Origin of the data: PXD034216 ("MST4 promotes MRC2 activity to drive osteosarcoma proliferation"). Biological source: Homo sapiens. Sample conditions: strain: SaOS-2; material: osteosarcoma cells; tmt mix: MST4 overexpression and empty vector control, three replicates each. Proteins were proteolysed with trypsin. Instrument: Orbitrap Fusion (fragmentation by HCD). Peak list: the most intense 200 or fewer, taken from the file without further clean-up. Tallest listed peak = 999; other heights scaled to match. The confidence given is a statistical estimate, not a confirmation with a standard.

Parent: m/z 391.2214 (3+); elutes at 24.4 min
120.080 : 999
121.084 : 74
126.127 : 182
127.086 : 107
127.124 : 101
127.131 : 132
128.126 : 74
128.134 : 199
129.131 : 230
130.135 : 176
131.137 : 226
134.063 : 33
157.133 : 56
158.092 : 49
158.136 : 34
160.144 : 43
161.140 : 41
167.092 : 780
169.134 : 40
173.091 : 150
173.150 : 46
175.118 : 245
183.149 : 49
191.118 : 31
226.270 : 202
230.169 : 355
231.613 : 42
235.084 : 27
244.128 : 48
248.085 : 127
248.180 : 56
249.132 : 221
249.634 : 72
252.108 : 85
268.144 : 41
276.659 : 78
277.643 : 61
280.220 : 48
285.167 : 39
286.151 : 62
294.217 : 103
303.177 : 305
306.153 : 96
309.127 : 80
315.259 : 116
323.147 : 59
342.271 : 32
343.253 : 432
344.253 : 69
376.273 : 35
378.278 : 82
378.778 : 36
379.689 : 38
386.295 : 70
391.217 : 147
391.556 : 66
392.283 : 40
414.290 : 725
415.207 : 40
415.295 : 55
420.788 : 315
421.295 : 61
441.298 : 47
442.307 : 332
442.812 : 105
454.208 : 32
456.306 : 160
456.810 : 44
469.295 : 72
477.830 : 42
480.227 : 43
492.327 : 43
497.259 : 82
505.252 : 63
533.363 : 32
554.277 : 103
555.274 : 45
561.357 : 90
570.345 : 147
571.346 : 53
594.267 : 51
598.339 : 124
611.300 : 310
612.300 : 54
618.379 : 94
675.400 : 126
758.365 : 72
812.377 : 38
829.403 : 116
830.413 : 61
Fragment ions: imm(F) (120.080), b2 (414.290), b1 (343.253), tag ion (230.169), y5 (611.300), y2 (303.177), y1 (175.118), reporter (129.131), reporter (131.137), y3^2 (249.132), reporter (128.134), reporter (126.127), reporter (130.135), reporter (127.131), b5 (675.400), a1 (315.259), y7 (829.403), y4 (554.277), reporter (127.124), y5^2 (306.153), b4 (618.379), b3 (561.357), GH[Carbamidomethyl] internal (252.108), y3 (497.259), GGH[Carbamidomethyl] internal (309.127), reporter (128.126), imm(F) isotope (121.084), y3^2 isotope (249.634), y6 (758.365), a2 (386.295), b1 isotope (344.253), y2-NH3 (286.151), y4^2 (277.643), y7 isotope (830.413), H[Carbamidomethyl]Q internal (323.147), b2 isotope (415.295), y5 isotope (612.300), y5-NH3 (594.267), y1-NH3 (158.092), y3-NH3 (480.227), y7^2 (415.207), y2-H2O (285.167), y7-NH3 (812.377), y6^2 (379.689), a3 (533.363)
Suggested sequence: [TMT6plex]-IAFGGH[Carbamidomethyl]QR
ID confidence: 0.90
Mods: a TMT 6/10/11-plex tag on the N-terminus and carbamidomethylation on H6
Calculated mass: 1170.6461 Da
Error: -3.2 ppm
Intensity explained: 62%
Bond coverage: 7 of 7
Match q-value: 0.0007
Protein match: Structural maintenance of chromosomes protein 1A (SMC1A, Q14683)
Residues: 628-635
Species: Homo sapiens
Order taken from the database: none